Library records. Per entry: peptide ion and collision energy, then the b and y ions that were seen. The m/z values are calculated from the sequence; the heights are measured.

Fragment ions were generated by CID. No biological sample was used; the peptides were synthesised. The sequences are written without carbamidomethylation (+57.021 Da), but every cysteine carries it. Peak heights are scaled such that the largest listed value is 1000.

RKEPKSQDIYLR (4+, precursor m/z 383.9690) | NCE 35
138.753 : 1 b3+++
143.105 : 1 b2++
144.605 : 2 y2++
171.104 : 1 b4+++
175.119 : 19 y1
207.627 : 17 b3++
213.803 : 1 b5+++
226.137 : 113 y3++
256.153 : 2 b4++
282.679 : 23 y4++
285.203 : 11 b2
285.500 : 11 b7+++
288.203 : 192 y2
323.842 : 283 b8+++
341.526 : 5 y8+++
361.537 : 590 b9+++
363.716 : 17 b6++
373.877 : 17 y9+++
404.222 : 10 y6++
414.246 : 16 b3
415.891 : 53 b10+++
416.891 : 7 y10+++
427.746 : 39 b7++
451.266 : 1000 y3
453.586 : 32 b11+++
459.589 : 5 y11+++
485.259 : 928 b8++
511.785 : 8 y8++
541.801 : 179 b9++
560.311 : 33 y9++
564.350 : 32 y4
623.333 : 10 b10++
639.394 : 1 b5
679.377 : 3 y5
726.426 : 1 b6
894.468 : 1 y7

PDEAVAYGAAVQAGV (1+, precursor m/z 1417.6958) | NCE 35
413.167 : 38 b4
473.272 : 18 y5
512.235 : 89 b5
583.272 : 82 b6
615.346 : 42 y7
672.367 : 47 y8
746.336 : 131 b7
803.357 : 99 b8
835.431 : 148 y9
874.394 : 299 b9
906.468 : 252 y10
945.431 : 800 b10
1005.536 : 15 y11
1044.500 : 876 b11
1076.573 : 20 y12
1172.558 : 567 b12
1205.616 : 36 y13
1243.595 : 1000 b13
1300.617 : 301 b14

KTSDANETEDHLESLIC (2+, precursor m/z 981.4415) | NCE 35
292.133 : 9 y2
317.182 : 2 b3
405.217 : 4 y3
424.193 : 1 b8++
432.209 : 32 b4
492.249 : 9 y4
503.246 : 8 b5
546.228 : 2 b10++
558.255 : 1 y9++
614.757 : 14 b11++
617.289 : 12 b6
621.291 : 8 y5
671.299 : 18 b12++
673.301 : 1 y11++
730.322 : 7 y12++
734.375 : 10 y6
735.821 : 99 b13++
746.332 : 34 b7
765.841 : 4 y13++
779.337 : 70 b14++
823.354 : 7 y14++
835.879 : 474 b15++
847.379 : 18 b8
871.434 : 50 y7
892.421 : 1000 b16++
917.394 : 16 y16++
986.461 : 3 y8
1091.449 : 66 b10
1115.504 : 15 y9
1216.551 : 38 y10
1228.508 : 45 b11
1341.592 : 64 b12
1345.594 : 12 y11
1459.637 : 17 y12
1470.634 : 73 b13
1530.674 : 46 y13
1557.666 : 16 b14
1645.701 : 4 y14
1670.750 : 25 b15
1732.733 : 9 y15
1783.834 : 9 b16
1833.781 : 7 y16

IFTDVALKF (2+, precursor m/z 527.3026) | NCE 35
166.086 : 193 y1
261.160 : 286 b2
289.189 : 1 y5++
294.181 : 279 y2
346.703 : 1 y6++
362.207 : 62 b3
397.226 : 14 y7++
407.265 : 67 y3
444.763 : 236 b8++
470.761 : 15 y8++
477.234 : 48 b4
478.302 : 164 y4
576.303 : 110 b5
577.371 : 95 y5
647.340 : 138 b6
692.398 : 101 y6
760.424 : 610 b7
793.445 : 1000 y7
888.519 : 510 b8
940.514 : 84 y8